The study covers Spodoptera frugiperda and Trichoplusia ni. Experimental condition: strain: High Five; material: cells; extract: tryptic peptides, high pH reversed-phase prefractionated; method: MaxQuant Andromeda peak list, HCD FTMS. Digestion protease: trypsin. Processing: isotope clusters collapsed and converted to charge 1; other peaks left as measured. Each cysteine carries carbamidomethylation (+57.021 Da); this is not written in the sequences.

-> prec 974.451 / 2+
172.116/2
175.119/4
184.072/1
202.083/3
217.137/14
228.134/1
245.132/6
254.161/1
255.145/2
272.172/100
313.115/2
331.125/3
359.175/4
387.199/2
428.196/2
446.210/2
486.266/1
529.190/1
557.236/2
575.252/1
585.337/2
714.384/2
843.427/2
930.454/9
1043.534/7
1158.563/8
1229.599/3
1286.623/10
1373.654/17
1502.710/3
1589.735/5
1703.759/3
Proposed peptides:
#1 MINSESGADLAEEVVDP(ox)R	0.99
Chemical formula: C79H130N22O33S; Theoretical neutral mass: 1946.8891 Da; Explained intensity: 49%; Backbone bonds with an ion: 10 of 17; Protein: SFRICE_017516 (LOC118272199, A0A2H1X1V8); Position in protein: 9-26; Protein's organism: Spodoptera frugiperda; Measured neutral mass: 1946.887 Da
Matched peaks: y1+ 175.119; y8+ 930.454; y9+ 1043.534; y10+ 1158.563; y11+ 1229.599; y12+ 1286.623; y13+ 1373.654; y14+ 1502.710; y15+ 1589.735; y16+ 1703.759; b2+ 245.132; b3+ 359.175; b4+ 446.210; b5+ 575.252; b4-H2O+ 428.196; b5-H2O+ 557.236; a2+ 217.137; int. NS-H2O 184.072; int. NS 202.083; int. IN 228.134; int. NSE-H2O 313.115; int. NSE 331.125